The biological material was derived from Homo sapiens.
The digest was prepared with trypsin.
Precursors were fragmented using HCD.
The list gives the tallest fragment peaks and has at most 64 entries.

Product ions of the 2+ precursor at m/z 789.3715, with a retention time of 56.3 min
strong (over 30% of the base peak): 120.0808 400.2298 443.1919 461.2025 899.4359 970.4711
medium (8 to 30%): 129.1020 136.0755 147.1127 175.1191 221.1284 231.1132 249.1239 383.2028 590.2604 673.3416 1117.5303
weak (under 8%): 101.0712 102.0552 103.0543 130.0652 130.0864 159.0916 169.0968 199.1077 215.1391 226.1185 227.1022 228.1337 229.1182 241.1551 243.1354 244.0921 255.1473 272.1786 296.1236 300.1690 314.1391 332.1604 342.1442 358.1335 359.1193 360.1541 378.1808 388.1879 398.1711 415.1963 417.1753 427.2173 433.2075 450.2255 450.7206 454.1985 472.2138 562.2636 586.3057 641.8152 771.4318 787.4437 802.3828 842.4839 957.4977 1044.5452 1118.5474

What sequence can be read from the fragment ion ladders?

Charge 2+ and m/z 789.3715 put the neutral mass of the precursor at 1576.728 Da.

y series, read from the C-terminus, starting from water plus a proton (19.018):
y1 175.1191: +156.1013 = R
y3 400.2298: +225.1107 = possibly P + Q (order not shown)
y4 586.3057: +186.0759 = W
y5 673.3416: +87.0359 = S
y6 802.3828: +129.0412 = E
y7 899.4359: +97.0531 = P
y8 970.4711: +71.0352 = A
y9 1117.5303: +147.0592 = F
Beyond the last y ion, up to the whole peptide (MH+): 460.21 = a gap, not read here

b series, read from the N-terminus, starting from a proton (1.007):
b? 360.1541: +359.1468 = a gap, not read here
b? 461.2025: +101.0484 = T

That gives [gap 359.1468]TFAPESW[gap 225.1107]R; these steps do not settle the rest.

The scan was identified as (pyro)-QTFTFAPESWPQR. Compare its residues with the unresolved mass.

(pyro)-QTF accounts for the 359.1468 gap (calc. 359.148).
PQ accounts for the 225.1107 gap (calc. 225.111).
Total: 1576.731 Da calculated, 1576.728 Da from the precursor.

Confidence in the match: confident
Interpreted peaks: 101.0712 Q immonium, 102.0552 E immonium, 120.0808 F immonium, 159.0916 W immonium, 169.0968 internal AP, 175.1191 y1, 199.1077 internal PE-CO, 221.1284 internal TF-CO, 226.1185 internal PQ, 227.1022 internal PE, 231.1132 internal TF-H2O, 249.1239 internal TF, 332.1604 a3, 342.1442 b3-H2O, 360.1541 b3, 383.2028 y3-NH3, 400.2298 y3, 433.2075 a4, 443.1919 b4-H2O, 450.2255 y7(2+), 461.2025 b4, 586.3057 y4, 590.2604 b5-H2O, 673.3416 y5, 802.3828 y6, 899.4359 y7, 970.4711 y8, 1117.5303 y9